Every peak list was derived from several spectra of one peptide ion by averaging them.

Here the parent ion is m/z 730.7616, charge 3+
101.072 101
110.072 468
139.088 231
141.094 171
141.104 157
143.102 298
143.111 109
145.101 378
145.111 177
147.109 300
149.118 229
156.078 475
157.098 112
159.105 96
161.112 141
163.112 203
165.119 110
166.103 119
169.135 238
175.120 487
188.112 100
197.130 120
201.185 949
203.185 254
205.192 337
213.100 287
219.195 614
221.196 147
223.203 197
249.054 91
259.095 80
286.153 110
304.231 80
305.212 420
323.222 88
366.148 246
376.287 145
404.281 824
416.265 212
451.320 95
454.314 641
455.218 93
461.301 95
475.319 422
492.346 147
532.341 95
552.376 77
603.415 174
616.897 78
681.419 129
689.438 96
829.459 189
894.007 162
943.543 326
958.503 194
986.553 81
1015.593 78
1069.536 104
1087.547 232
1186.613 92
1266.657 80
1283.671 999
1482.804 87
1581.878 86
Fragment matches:
y1	175.120
y3	416.265
y7	829.459
y8	958.503
y9	1087.547
y10	1186.613
y11	1283.671
y13²⁺	894.007
b1	404.281
b2	475.319
b3²⁺	454.314
b5²⁺	552.376
b6²⁺	616.897
b7²⁺	681.419
y2-NH3	286.153
y9-H2O	1069.536
a1	376.287
int. PVEE	455.218
imm Q	101.072
intact tag	305.212
Leading candidate: (itraq8)-VAK(itraq8)PVEEVNAEIQR (confidence 0.99)
PTMs: an iTRAQ 8-plex tag on the N-terminus and an iTRAQ 8-plex tag on K3
Intensity explained: 39%
Backbone bonds with an ion: 9 of 13
Protein match: Peptide deformylase (def, P0A6K3)
Protein positions: 17-30
Species: Escherichia coli
Residues whose order the peaks leave open: V8-E11, I12-Q13

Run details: The sample is from Escherichia coli. These are HCD spectra.